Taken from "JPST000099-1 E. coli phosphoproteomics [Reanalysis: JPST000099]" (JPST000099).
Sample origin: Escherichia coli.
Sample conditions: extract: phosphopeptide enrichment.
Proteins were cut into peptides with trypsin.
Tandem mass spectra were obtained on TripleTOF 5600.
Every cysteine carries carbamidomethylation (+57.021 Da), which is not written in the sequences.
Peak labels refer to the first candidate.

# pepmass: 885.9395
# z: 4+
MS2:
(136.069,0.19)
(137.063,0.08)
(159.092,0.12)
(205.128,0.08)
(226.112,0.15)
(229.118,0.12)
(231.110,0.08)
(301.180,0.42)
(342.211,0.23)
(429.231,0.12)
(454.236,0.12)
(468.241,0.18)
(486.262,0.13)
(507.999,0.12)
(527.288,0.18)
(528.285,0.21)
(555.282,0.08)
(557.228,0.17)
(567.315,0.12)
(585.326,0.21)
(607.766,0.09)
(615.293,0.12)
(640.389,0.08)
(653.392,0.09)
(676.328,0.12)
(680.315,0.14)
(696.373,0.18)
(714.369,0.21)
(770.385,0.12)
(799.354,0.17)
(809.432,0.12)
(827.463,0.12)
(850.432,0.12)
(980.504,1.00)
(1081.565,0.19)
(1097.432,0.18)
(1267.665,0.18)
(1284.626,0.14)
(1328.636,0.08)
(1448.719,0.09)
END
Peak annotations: 527.288 (y5), 980.504 (y9), 1081.565 (y10), 1267.665 (y11), 486.262 (b5), 585.326 (b6), 714.369 (b7), 827.463 (b8), 468.241 (b5-H2O), 567.315 (b6-H2O), 696.373 (b7-H2O), 809.432 (b8-H2O), 454.236 (int. PDQL), 557.228 (int. PTNDE), 159.092 (immonium W)
Interpretation: GSVELVEIPTNDETNDNIVAYWTPDQLPEPGK
Certainty: 60%
Neutral mass: 3539.729 Da